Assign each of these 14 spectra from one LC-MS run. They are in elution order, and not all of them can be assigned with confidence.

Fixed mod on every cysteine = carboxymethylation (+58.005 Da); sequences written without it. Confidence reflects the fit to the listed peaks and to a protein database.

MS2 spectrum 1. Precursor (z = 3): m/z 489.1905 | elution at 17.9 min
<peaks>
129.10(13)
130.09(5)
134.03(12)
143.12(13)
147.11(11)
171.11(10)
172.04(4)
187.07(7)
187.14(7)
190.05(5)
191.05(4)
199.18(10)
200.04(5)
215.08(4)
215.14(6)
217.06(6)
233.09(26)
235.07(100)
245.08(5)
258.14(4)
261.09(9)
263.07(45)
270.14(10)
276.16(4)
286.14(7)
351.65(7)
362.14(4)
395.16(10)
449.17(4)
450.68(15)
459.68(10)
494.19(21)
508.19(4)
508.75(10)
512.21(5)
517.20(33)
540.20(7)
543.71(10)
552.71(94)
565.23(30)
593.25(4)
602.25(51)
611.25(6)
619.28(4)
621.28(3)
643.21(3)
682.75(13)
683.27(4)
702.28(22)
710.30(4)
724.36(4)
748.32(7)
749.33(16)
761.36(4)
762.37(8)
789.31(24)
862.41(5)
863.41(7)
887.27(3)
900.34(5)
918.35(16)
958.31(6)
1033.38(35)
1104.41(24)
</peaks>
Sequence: TCVADESHAGCEK
How sure: confident, 99%
Intensity explained: 79%
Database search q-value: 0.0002
Order not shown by the fragments: G10-C11
Peak assignments:
<peaks>
129.10(13) [y1-H2O]
130.09(5) [y1-NH3]
134.03(12) [?]
143.12(13) [VA-CO internal]
147.11(11) [y1]
171.11(10) [VA internal]
172.04(4) [?]
187.07(7) [AD internal]
187.14(7) [?]
190.05(5) [?]
191.05(4) [?]
199.18(10) [?]
200.04(5) [?]
215.08(4) [?]
215.14(6) [?]
217.06(6) [?]
233.09(26) [CV-CO internal]
235.07(100) [a2]
245.08(5) [DE internal]
258.14(4) [y2-H2O]
261.09(9) [CV internal]
263.07(45) [b2]
270.14(10) [?]
276.16(4) [y2]
286.14(7) [VAD internal]
351.65(7) [y6²⁺]
362.14(4) [b3]
395.16(10) [y7²⁺]
449.17(4) [?]
450.68(15) [y8-H2O²⁺]
459.68(10) [y8²⁺]
494.19(21) [y4]
508.19(4) [y9-H2O²⁺]
508.75(10) [?]
512.21(5) [?]
517.20(33) [y9²⁺]
540.20(7) [?]
543.71(10) [y10-H2O²⁺]
552.71(94) [y10²⁺]
565.23(30) [y5]
593.25(4) [y11-H2O²⁺]
602.25(51) [y11²⁺]
611.25(6) [?]
619.28(4) [?]
621.28(3) [?]
643.21(3) [?]
682.75(13) [y12²⁺]
683.27(4) [?]
702.28(22) [y6]
710.30(4) [?]
724.36(4) [?]
748.32(7) [?]
749.33(16) [?]
761.36(4) [?]
762.37(8) [?]
789.31(24) [y7]
862.41(5) [?]
863.41(7) [?]
887.27(3) [?]
900.34(5) [y8-H2O]
918.35(16) [y8]
958.31(6) [?]
1033.38(35) [y9]
1104.41(24) [y10]
</peaks>

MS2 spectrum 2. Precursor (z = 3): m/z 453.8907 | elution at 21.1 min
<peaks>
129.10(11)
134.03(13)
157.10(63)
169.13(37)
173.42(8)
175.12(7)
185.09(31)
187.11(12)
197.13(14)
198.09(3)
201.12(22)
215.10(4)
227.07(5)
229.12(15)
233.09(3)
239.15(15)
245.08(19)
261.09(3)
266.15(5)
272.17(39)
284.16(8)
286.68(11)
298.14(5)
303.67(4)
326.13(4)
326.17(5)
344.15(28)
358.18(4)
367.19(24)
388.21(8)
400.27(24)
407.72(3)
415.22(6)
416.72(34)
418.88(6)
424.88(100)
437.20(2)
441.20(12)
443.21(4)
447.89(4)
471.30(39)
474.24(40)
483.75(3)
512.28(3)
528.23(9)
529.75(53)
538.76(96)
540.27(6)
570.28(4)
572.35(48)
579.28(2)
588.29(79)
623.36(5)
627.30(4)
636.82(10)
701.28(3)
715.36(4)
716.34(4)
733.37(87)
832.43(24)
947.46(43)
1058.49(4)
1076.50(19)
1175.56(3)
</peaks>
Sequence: SPVEDVCTAKPR
How sure: confident, 99%
Intensity explained: 92%
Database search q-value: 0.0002
Order not shown by the fragments: none
Peak assignments:
<peaks>
129.10(11) [?]
134.03(13) [?]
157.10(63) [a2]
169.13(37) [PV-CO internal]
173.42(8) [?]
175.12(7) [y1]
185.09(31) [b2]
187.11(12) [DV-CO internal]
197.13(14) [PV internal]
198.09(3) [?]
201.12(22) [VE-CO internal]
215.10(4) [DV internal]
227.07(5) [ED-H2O internal]
229.12(15) [VE internal]
233.09(3) [VC-CO internal]
239.15(15) [?]
245.08(19) [ED internal]
261.09(3) [VC internal]
266.15(5) [b3-H2O]
272.17(39) [y2]
284.16(8) [b3]
286.68(11) [y5²⁺]
298.14(5) [?]
303.67(4) [?]
326.13(4) [VED-H2O internal]
326.17(5) [PVE internal]
344.15(28) [VED internal]
358.18(4) [y6-H2O²⁺]
367.19(24) [y6²⁺]
388.21(8) [?]
400.27(24) [y3]
407.72(3) [y7-H2O²⁺]
415.22(6) [?]
416.72(34) [y7²⁺]
418.88(6) [?]
424.88(100) [y11³⁺]
437.20(2) [?]
441.20(12) [PVED internal]
443.21(4) [VEDV internal]
447.89(4) [precursor-H2O³⁺]
471.30(39) [y4]
474.24(40) [y8²⁺]
483.75(3) [?]
512.28(3) [?]
528.23(9) [b5]
529.75(53) [y9-H2O²⁺]
538.76(96) [y9²⁺]
540.27(6) [PVEDV internal]
570.28(4) [?]
572.35(48) [y5]
579.28(2) [y10-H2O²⁺]
588.29(79) [y10²⁺]
623.36(5) [?]
627.30(4) [b6]
636.82(10) [y11²⁺]
701.28(3) [PVEDVC internal]
715.36(4) [y6-H2O]
716.34(4) [y6-NH3]
733.37(87) [y6]
832.43(24) [y7]
947.46(43) [y8]
1058.49(4) [y9-H2O]
1076.50(19) [y9]
1175.56(3) [y10]
</peaks>

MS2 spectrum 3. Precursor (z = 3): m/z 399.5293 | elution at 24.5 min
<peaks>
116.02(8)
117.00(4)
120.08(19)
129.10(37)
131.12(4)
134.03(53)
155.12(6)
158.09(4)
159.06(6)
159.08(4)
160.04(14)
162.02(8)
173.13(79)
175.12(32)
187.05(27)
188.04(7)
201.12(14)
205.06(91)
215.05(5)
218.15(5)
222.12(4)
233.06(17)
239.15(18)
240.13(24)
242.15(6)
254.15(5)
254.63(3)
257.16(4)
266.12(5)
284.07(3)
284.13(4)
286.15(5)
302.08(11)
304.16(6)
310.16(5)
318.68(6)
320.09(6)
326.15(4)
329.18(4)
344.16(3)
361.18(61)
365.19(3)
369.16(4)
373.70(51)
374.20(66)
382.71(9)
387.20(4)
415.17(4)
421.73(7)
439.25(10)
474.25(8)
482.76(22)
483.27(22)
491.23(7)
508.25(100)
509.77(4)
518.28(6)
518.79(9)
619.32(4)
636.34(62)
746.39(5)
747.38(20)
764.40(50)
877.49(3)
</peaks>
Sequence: CASLQKFGER
How sure: tentative, 50%
Next best: CASIQKFGER (tentative, 50%)
Peak assignments, taking the likeliest candidate:
<peaks>
116.02(8) [?]
117.00(4) [?]
120.08(19) [imm(F)]
129.10(37) [?]
131.12(4) [?]
134.03(53) [a1]
155.12(6) [?]
158.09(4) [y1-NH3]
159.06(6) [?]
159.08(4) [AS internal]
160.04(14) [?]
162.02(8) [?]
173.13(79) [SL-CO internal]
175.12(32) [y1]
187.05(27) [?]
188.04(7) [?]
201.12(14) [SL internal]
205.06(91) [a2]
215.05(5) [b2-H2O]
218.15(5) [?]
222.12(4) [?]
233.06(17) [b2]
239.15(18) [?]
240.13(24) [?]
242.15(6) [LQ internal]
254.15(5) [?]
254.63(3) [y4²⁺]
257.16(4) [QK internal]
266.12(5) [?]
284.07(3) [?]
284.13(4) [?]
286.15(5) [y2-H2O]
302.08(11) [b3-H2O]
304.16(6) [y2]
310.16(5) [y5-NH3²⁺]
318.68(6) [y5²⁺]
320.09(6) [b3]
326.15(4) [?]
329.18(4) [SLQ internal]
344.16(3) [y3-NH3]
361.18(61) [y3]
365.19(3) [?]
369.16(4) [?]
373.70(51) [y6-H2O²⁺]
374.20(66) [y6-NH3²⁺]
382.71(9) [y6²⁺]
387.20(4) [?]
415.17(4) [b4-H2O]
421.73(7) [?]
439.25(10) [y7²⁺]
474.25(8) [y8-NH3²⁺]
482.76(22) [y8²⁺]
483.27(22) [y8²⁺ M+1]
491.23(7) [y4-NH3]
508.25(100) [y4]
509.77(4) [y9-NH3²⁺]
518.28(6) [y9²⁺]
518.79(9) [?]
619.32(4) [y5-NH3]
636.34(62) [y5]
746.39(5) [y6-H2O]
747.38(20) [y6-NH3]
764.40(50) [y6]
877.49(3) [y7]
</peaks>

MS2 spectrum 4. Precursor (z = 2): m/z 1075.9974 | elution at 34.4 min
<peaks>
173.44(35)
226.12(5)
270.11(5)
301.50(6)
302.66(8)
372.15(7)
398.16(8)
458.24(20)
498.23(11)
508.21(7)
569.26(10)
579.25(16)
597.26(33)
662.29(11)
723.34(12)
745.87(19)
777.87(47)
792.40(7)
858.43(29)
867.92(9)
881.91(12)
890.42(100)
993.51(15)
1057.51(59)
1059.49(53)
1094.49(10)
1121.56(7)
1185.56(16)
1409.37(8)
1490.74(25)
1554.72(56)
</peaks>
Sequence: GDAGAPGAPGSQGAPGLQGM[+15.9949]PGER
How sure: fairly confident, 90%
Intensity explained: 76%
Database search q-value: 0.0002
Order not shown by the fragments: G1-A5, P6-A8, P9-Q12, G13-A14, P15-Q18, G19-M20, P21-R24
Peak assignments:
<peaks>
173.44(35) [?]
226.12(5) [GAP internal]
270.11(5) [?]
301.50(6) [?]
302.66(8) [?]
372.15(7) [b5]
398.16(8) [?]
458.24(20) [y4]
498.23(11) [PGSQGA internal]
508.21(7) [b7-H2O]
569.26(10) [a8]
579.25(16) [b8-H2O]
597.26(33) [b8]
662.29(11) [y6]
723.34(12) [?]
745.87(19) [y16-CH4SO²⁺]
777.87(47) [y16²⁺]
792.40(7) [?]
858.43(29) [y19-CH4SO²⁺]
867.92(9) [?]
881.91(12) [y19-NH3²⁺]
890.42(100) [y19²⁺]
993.51(15) [y10-CH4SO]
1057.51(59) [y10]
1059.49(53) [?]
1094.49(10) [b14]
1121.56(7) [?]
1185.56(16) [y12]
1409.37(8) [?]
1490.74(25) [y16-CH4SO]
1554.72(56) [y16]
</peaks>

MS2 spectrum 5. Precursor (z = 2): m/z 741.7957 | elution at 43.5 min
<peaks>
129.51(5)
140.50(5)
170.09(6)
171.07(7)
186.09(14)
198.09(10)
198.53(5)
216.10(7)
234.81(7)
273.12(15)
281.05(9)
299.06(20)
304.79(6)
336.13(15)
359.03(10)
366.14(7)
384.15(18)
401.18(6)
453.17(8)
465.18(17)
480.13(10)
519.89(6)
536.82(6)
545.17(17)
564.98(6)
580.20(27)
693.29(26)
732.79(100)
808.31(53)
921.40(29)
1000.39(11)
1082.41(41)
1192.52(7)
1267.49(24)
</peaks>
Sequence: QSGQCLDIDECR
How sure: confident, 99%
Intensity explained: 75%
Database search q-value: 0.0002
Order not shown by the fragments: Q1-S2, C11-R12
Peak assignments:
<peaks>
129.51(5) [?]
140.50(5) [?]
170.09(6) [?]
171.07(7) [?]
186.09(14) [GQ internal]
198.09(10) [b2-H2O]
198.53(5) [?]
216.10(7) [b2]
234.81(7) [?]
273.12(15) [b3]
281.05(9) [?]
299.06(20) [?]
304.79(6) [?]
336.13(15) [y2]
359.03(10) [?]
366.14(7) [?]
384.15(18) [b4-NH3]
401.18(6) [b4]
453.17(8) [?]
465.18(17) [y3]
480.13(10) [?]
519.89(6) [?]
536.82(6) [?]
545.17(17) [b5-NH3]
564.98(6) [?]
580.20(27) [y4]
693.29(26) [y5]
732.79(100) [precursor-H2O²⁺]
808.31(53) [y6]
921.40(29) [y7]
1000.39(11) [?]
1082.41(41) [y8]
1192.52(7) [?]
1267.49(24) [y10]
</peaks>

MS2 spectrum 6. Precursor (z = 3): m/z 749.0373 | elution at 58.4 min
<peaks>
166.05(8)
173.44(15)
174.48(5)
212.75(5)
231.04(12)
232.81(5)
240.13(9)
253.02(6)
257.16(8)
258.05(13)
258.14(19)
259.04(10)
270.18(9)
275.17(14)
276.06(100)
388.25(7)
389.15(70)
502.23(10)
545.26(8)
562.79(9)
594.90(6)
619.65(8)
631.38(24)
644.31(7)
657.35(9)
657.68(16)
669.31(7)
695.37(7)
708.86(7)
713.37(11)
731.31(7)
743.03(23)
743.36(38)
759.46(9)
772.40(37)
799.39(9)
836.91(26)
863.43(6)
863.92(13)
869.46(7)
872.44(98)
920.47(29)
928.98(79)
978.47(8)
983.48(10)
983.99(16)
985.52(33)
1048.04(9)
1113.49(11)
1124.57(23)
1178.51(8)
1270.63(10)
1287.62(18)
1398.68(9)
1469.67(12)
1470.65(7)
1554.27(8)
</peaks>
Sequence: CNLLAEKQYGFCKGSVIQK
How sure: confident, 99%
Intensity explained: 75%
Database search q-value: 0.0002
Order not shown by the fragments: K7-Q8, G10-F11, G14-V16, Q18-K19
Peak assignments:
<peaks>
166.05(8) [?]
173.44(15) [?]
174.48(5) [?]
212.75(5) [?]
231.04(12) [?]
232.81(5) [?]
240.13(9) [?]
253.02(6) [?]
257.16(8) [y2-H2O]
258.05(13) [b2-H2O]
258.14(19) [y2-NH3]
259.04(10) [b2-NH3]
270.18(9) [?]
275.17(14) [y2]
276.06(100) [b2]
388.25(7) [y3]
389.15(70) [b3]
502.23(10) [b4]
545.26(8) [?]
562.79(9) [y10²⁺]
594.90(6) [?]
619.65(8) [?]
631.38(24) [y6]
644.31(7) [?]
657.35(9) [y17³⁺]
657.68(16) [y17³⁺ M+1]
669.31(7) [?]
695.37(7) [y18³⁺]
708.86(7) [?]
713.37(11) [?]
731.31(7) [?]
743.03(23) [precursor-H2O³⁺]
743.36(38) [precursor-NH3³⁺]
759.46(9) [y7]
772.40(37) [y13²⁺]
799.39(9) [?]
836.91(26) [y14²⁺]
863.43(6) [y15-H2O²⁺]
863.92(13) [y15-NH3²⁺]
869.46(7) [?]
872.44(98) [y15²⁺]
920.47(29) [y8]
928.98(79) [y16²⁺]
978.47(8) [?]
983.48(10) [?]
983.99(16) [?]
985.52(33) [y17²⁺]
1048.04(9) [?]
1113.49(11) [?]
1124.57(23) [y10]
1178.51(8) [?]
1270.63(10) [?]
1287.62(18) [y11]
1398.68(9) [y12-NH3]
1469.67(12) [?]
1470.65(7) [?]
1554.27(8) [?]
</peaks>

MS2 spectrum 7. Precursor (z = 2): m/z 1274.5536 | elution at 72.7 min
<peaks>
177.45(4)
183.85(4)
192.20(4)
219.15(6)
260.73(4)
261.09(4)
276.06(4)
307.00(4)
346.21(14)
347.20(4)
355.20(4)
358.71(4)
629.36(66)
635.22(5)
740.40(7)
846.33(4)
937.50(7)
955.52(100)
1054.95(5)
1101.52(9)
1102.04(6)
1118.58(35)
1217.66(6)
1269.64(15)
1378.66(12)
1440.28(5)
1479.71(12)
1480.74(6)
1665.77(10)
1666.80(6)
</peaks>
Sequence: VFCNMETGETCVYPTQPSVAQK
How sure: fairly confident, 90%
Intensity explained: 77%
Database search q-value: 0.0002
Order not shown by the fragments: V1-T7, G8-E9, P14-Q16, P17-V19, A20-K22
Peak assignments:
<peaks>
177.45(4) [?]
183.85(4) [?]
192.20(4) [?]
219.15(6) [a2]
260.73(4) [?]
261.09(4) [?]
276.06(4) [CN internal]
307.00(4) [?]
346.21(14) [y3]
347.20(4) [?]
355.20(4) [PSVA internal]
358.71(4) [?]
629.36(66) [y6]
635.22(5) [b5-H2O]
740.40(7) [y7-NH3]
846.33(4) [?]
937.50(7) [y9-H2O]
955.52(100) [y9]
1054.95(5) [?]
1101.52(9) [?]
1102.04(6) [?]
1118.58(35) [y10]
1217.66(6) [y11]
1269.64(15) [?]
1378.66(12) [y12]
1440.28(5) [?]
1479.71(12) [y13]
1480.74(6) [?]
1665.77(10) [y15]
1666.80(6) [?]
</peaks>

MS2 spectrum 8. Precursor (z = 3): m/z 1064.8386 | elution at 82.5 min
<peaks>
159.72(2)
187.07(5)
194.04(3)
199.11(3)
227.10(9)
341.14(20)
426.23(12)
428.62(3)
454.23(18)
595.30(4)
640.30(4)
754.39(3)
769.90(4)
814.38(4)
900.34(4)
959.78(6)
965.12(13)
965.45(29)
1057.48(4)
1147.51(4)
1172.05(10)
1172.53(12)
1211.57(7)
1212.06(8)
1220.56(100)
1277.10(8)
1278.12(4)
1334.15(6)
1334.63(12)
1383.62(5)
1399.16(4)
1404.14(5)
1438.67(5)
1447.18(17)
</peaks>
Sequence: DAIPENLPPLTADFAEDKDVCKNYQEAK
How sure: fairly confident, 90%
Intensity explained: 59%
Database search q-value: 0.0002
Order not shown by the fragments: D1-A2, P4-E5, P9-A15, E16-N23, Y24-K28
Peak assignments:
<peaks>
159.72(2) [?]
187.07(5) [b2]
194.04(3) [?]
199.11(3) [PE-CO internal]
227.10(9) [PE internal]
341.14(20) [?]
426.23(12) [?]
428.62(3) [?]
454.23(18) [IPEN internal]
595.30(4) [?]
640.30(4) [b6]
754.39(3) [?]
769.90(4) [?]
814.38(4) [y13²⁺]
900.34(4) [?]
959.78(6) [?]
965.12(13) [?]
965.45(29) [?]
1057.48(4) [?]
1147.51(4) [?]
1172.05(10) [y20²⁺]
1172.53(12) [?]
1211.57(7) [y21-H2O²⁺]
1212.06(8) [b22-H2O²⁺]
1220.56(100) [y21²⁺]
1277.10(8) [y22²⁺]
1278.12(4) [b23²⁺]
1334.15(6) [y23²⁺]
1334.63(12) [?]
1383.62(5) [?]
1399.16(4) [?]
1404.14(5) [?]
1438.67(5) [y25-NH3²⁺]
1447.18(17) [y25²⁺]
</peaks>

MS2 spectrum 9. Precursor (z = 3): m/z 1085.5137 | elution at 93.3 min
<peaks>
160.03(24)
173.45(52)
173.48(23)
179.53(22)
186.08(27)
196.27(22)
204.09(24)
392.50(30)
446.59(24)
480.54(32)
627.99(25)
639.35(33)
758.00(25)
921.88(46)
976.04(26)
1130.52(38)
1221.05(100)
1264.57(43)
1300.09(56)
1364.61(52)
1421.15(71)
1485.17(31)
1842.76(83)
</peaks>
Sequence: VSVQLEASPAFLAVPEKEQETYCICGNGR
How sure: fairly confident, 90%
Intensity explained: 53%
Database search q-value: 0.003
Order not shown by the fragments: V1-V3, P9-V14, P15-R29
Peak assignments:
<peaks>
160.03(24) [?]
173.45(52) [?]
173.48(23) [?]
179.53(22) [?]
186.08(27) [?]
196.27(22) [?]
204.09(24) [?]
392.50(30) [?]
446.59(24) [?]
480.54(32) [?]
627.99(25) [?]
639.35(33) [?]
758.00(25) [?]
921.88(46) [y15²⁺]
976.04(26) [?]
1130.52(38) [?]
1221.05(100) [y21²⁺]
1264.57(43) [y22²⁺]
1300.09(56) [y23²⁺]
1364.61(52) [y24²⁺]
1421.15(71) [y25²⁺]
1485.17(31) [y26²⁺]
1842.76(83) [y15]
</peaks>

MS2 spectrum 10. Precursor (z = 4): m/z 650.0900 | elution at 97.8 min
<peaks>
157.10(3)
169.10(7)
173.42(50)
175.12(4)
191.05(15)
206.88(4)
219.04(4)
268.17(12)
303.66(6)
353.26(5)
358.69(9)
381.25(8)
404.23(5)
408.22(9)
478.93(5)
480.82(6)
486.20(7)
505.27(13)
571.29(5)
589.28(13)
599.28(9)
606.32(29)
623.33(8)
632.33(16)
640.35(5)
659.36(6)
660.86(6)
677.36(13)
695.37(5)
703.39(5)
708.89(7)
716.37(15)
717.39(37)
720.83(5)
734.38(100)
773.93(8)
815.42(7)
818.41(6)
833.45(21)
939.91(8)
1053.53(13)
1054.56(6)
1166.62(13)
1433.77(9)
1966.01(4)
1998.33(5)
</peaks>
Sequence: GCPAVLPIDHVYGTLGIVGATTTQR
How sure: fairly confident, 90%
Intensity explained: 53%
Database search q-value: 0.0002
Order not shown by the fragments: G1-C2, P3-V5, P7-I17, T23-Q24
Peak assignments:
<peaks>
157.10(3) [VG internal]
169.10(7) [PA internal]
173.42(50) [?]
175.12(4) [y1]
191.05(15) [a2]
206.88(4) [?]
219.04(4) [b2]
268.17(12) [PAV internal]
303.66(6) [y5²⁺]
353.26(5) [?]
358.69(9) [y7-H2O²⁺]
381.25(8) [PAVL internal]
404.23(5) [y3]
408.22(9) [y8-H2O²⁺]
478.93(5) [?]
480.82(6) [?]
486.20(7) [b5]
505.27(13) [y4]
571.29(5) [a6]
589.28(13) [?]
599.28(9) [b6]
606.32(29) [y5]
623.33(8) [?]
632.33(16) [?]
640.35(5) [?]
659.36(6) [?]
660.86(6) [?]
677.36(13) [y6]
695.37(5) [?]
703.39(5) [?]
708.89(7) [?]
716.37(15) [y7-H2O]
717.39(37) [?]
720.83(5) [?]
734.38(100) [y7]
773.93(8) [?]
815.42(7) [?]
818.41(6) [?]
833.45(21) [y8]
939.91(8) [?]
1053.53(13) [?]
1054.56(6) [?]
1166.62(13) [?]
1433.77(9) [?]
1966.01(4) [?]
1998.33(5) [?]
</peaks>

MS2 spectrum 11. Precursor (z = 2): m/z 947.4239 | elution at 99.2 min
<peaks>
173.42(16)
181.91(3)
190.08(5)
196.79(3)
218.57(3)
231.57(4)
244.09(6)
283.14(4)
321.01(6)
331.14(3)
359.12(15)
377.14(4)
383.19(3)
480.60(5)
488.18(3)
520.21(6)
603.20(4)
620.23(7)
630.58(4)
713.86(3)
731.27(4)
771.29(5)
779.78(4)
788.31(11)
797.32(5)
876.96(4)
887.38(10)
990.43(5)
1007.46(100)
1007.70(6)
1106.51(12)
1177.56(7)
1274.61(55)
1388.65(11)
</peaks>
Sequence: DQDFNPAVPLAENFCR
How sure: confident, 99%
Intensity explained: 77%
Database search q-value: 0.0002
Order not shown by the fragments: D1-Q2, P9-L10, A11-R16
Peak assignments:
<peaks>
173.42(16) [?]
181.91(3) [?]
190.08(5) [?]
196.79(3) [?]
218.57(3) [?]
231.57(4) [?]
244.09(6) [b2]
283.14(4) [NPA internal]
321.01(6) [?]
331.14(3) [?]
359.12(15) [b3]
377.14(4) [DFN internal]
383.19(3) [?]
480.60(5) [?]
488.18(3) [b4-H2O]
520.21(6) [?]
603.20(4) [b5-NH3]
620.23(7) [b5]
630.58(4) [?]
713.86(3) [?]
731.27(4) [?]
771.29(5) [b7-NH3]
779.78(4) [?]
788.31(11) [b7]
797.32(5) [y6]
876.96(4) [?]
887.38(10) [b8]
990.43(5) [y8-NH3]
1007.46(100) [y8]
1007.70(6) [?]
1106.51(12) [y9]
1177.56(7) [y10]
1274.61(55) [y11]
1388.65(11) [y12]
</peaks>

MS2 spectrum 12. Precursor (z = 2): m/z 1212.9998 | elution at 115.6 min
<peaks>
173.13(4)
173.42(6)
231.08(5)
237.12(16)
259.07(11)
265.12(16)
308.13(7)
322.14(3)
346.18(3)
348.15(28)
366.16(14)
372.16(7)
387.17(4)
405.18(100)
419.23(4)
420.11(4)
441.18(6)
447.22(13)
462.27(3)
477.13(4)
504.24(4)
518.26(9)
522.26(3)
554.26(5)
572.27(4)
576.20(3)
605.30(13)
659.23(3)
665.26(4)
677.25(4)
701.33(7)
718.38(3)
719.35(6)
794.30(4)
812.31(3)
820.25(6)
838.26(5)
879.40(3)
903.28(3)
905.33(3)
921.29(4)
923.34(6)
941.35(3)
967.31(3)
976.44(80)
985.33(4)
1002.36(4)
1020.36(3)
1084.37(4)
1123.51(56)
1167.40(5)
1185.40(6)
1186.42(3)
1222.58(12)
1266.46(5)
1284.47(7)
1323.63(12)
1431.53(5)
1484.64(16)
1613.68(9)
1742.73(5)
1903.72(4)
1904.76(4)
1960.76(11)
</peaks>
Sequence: TYTVGCEECTVFPCLSIPCK
How sure: confident, 99%
Intensity explained: 82%
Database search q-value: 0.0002
Order not shown by the fragments: T1-Y2, C19-K20
Peak assignments:
<peaks>
173.13(4) [?]
173.42(6) [?]
231.08(5) [PC-CO internal]
237.12(16) [a2]
259.07(11) [PC internal]
265.12(16) [b2]
308.13(7) [y2]
322.14(3) [?]
346.18(3) [?]
348.15(28) [b3-H2O]
366.16(14) [b3]
372.16(7) [PCL internal]
387.17(4) [y3-H2O]
405.18(100) [y3]
419.23(4) [?]
420.11(4) [CEE internal]
441.18(6) [?]
447.22(13) [b4-H2O]
462.27(3) [?]
477.13(4) [GCEE internal]
504.24(4) [b5-H2O]
518.26(9) [y4]
522.26(3) [b5]
554.26(5) [?]
572.27(4) [PCLSI internal]
576.20(3) [?]
605.30(13) [y5]
659.23(3) [?]
665.26(4) [b6-H2O]
677.25(4) [?]
701.33(7) [?]
718.38(3) [y6]
719.35(6) [?]
794.30(4) [b7-H2O]
812.31(3) [b7]
820.25(6) [?]
838.26(5) [?]
879.40(3) [y7]
903.28(3) [?]
905.33(3) [?]
921.29(4) [?]
923.34(6) [b8-H2O]
941.35(3) [b8]
967.31(3) [?]
976.44(80) [y8]
985.33(4) [?]
1002.36(4) [?]
1020.36(3) [?]
1084.37(4) [?]
1123.51(56) [y9]
1167.40(5) [?]
1185.40(6) [b10-H2O]
1186.42(3) [?]
1222.58(12) [y10]
1266.46(5) [?]
1284.47(7) [b11-H2O]
1323.63(12) [y11]
1431.53(5) [b12-H2O]
1484.64(16) [y12]
1613.68(9) [y13]
1742.73(5) [y14]
1903.72(4) [y15]
1904.76(4) [?]
1960.76(11) [y16]
</peaks>

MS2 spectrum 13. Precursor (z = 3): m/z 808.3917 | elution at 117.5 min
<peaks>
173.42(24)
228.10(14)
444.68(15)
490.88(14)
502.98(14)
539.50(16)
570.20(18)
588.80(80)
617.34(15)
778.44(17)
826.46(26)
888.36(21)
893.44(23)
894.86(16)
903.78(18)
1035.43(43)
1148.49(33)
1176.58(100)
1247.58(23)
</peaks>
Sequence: M[+15.9949]HITLCDFIVPWDTLSTTQK
How sure: fairly confident, 90%
Intensity explained: 61%
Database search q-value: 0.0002
Order not shown by the fragments: M1-D7, I9-V10, P11-W12, T14-K20
Peak assignments:
<peaks>
173.42(24) [?]
228.10(14) [?]
444.68(15) [b7²⁺]
490.88(14) [?]
502.98(14) [?]
539.50(16) [?]
570.20(18) [?]
588.80(80) [y10²⁺]
617.34(15) [?]
778.44(17) [y7]
826.46(26) [?]
888.36(21) [b7]
893.44(23) [y8]
894.86(16) [?]
903.78(18) [?]
1035.43(43) [b8]
1148.49(33) [?]
1176.58(100) [y10]
1247.58(23) [b10]
</peaks>

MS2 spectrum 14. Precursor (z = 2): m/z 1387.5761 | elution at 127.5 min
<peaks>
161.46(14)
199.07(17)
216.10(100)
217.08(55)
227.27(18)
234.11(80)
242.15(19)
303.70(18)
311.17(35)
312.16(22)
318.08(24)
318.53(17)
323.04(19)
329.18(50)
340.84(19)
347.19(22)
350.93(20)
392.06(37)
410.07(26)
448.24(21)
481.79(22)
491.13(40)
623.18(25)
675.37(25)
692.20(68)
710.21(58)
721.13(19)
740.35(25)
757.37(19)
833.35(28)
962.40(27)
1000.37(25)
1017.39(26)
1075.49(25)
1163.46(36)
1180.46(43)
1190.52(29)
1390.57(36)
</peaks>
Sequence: CCSVNSPPLYCNSEIDAEINTLQS
How sure: fairly confident, 90%
Intensity explained: 61%
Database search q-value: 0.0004
Order not shown by the fragments: V4-N5, P7-L9, C11-E18, I19-N20, Q23-S24
Peak assignments:
<peaks>
161.46(14) [?]
199.07(17) [?]
216.10(100) [y2-H2O]
217.08(55) [y2-NH3]
227.27(18) [?]
234.11(80) [y2]
242.15(19) [LQ internal]
303.70(18) [?]
311.17(35) [?]
312.16(22) [?]
318.08(24) [?]
318.53(17) [?]
323.04(19) [b2]
329.18(50) [y3-H2O]
340.84(19) [?]
347.19(22) [y3]
350.93(20) [?]
392.06(37) [b3-H2O]
410.07(26) [b3]
448.24(21) [y4]
481.79(22) [?]
491.13(40) [b4-H2O]
623.18(25) [b5]
675.37(25) [y6]
692.20(68) [b6-H2O]
710.21(58) [b6]
721.13(19) [?]
740.35(25) [?]
757.37(19) [?]
833.35(28) [?]
962.40(27) [?]
1000.37(25) [b9-NH3]
1017.39(26) [b9]
1075.49(25) [?]
1163.46(36) [?]
1180.46(43) [b10]
1190.52(29) [?]
1390.57(36) [?]
</peaks>

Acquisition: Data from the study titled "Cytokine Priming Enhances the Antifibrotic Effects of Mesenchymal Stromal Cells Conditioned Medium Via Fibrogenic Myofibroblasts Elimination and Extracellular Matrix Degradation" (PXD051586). The sample under study is from Homo sapiens. The study tests whether conditioned medium from human adipose-derived mesenchymal stromal cells promotes fibrosis resolution in vitro, and whether cytokine priming of the cells enhances this effect. The secreted proteome of resting and cytokine-primed stromal cell conditioned medium from four donors was profiled by label-free LC-MS/MS. Recorded for this sample: strain: adipose-derived mesenchymal stromal cells; material: conditioned medium; treatment: none (resting); extract: proteins retained on 3 kDa filter. Digestion was done with trypsin. The spectra were recorded on Orbitrap Fusion.